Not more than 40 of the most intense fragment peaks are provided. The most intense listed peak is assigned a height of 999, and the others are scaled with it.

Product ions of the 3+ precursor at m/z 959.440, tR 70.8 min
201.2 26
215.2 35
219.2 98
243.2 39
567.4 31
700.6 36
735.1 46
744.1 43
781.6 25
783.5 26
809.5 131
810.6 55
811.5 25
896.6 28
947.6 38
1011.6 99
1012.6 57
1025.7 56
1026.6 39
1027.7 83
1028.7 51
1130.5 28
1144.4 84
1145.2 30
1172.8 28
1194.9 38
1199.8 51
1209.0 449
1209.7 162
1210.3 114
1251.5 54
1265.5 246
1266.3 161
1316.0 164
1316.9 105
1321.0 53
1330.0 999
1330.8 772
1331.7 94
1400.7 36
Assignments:
- y2+, 219.2
- y9+, 1027.7
- b7+, 809.5
- b8+, 896.6
- b9+, 1011.6
- b13++, 700.6
- b14++, 744.1
- b21++, 1144.4
- b22++, 1209.0
- b23++, 1265.5
- b24++, 1330.0
- y19-H2O++, 1025.7
- b14-H2O++, 735.1
- b22-H2O++, 1199.8
- a7+, 781.6
- b7+ M+1, 810.6
- b9+ M+1, 1012.6
- y9+ M+1, 1028.7
First choice: LSSSDRYSDASDDSFSEPRIAELEIS
Confidence: 90%
Modifications: none
Monoisotopic mass: 2875.2996 Da
Explained intensity: 56%
Bonds covered: 10 of 25
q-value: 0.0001
Species: Homo sapiens
Residues whose order the peaks leave open: L1-Y7, A10-D13, F15-E17, P18-A21, I25-S26

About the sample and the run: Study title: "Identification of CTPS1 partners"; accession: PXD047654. Sampled organism(s): Homo sapiens. The sample: strain: HEK293T; material: cells; extract: GFP-Trap immunoprecipitate, on-bead tryptic digest. Protein digestion was performed with trypsin. Fragmentation was carried out by HCD, with Orbitrap Fusion as the instrument. The fragment scans are low resolution (about ±0.5 m/z).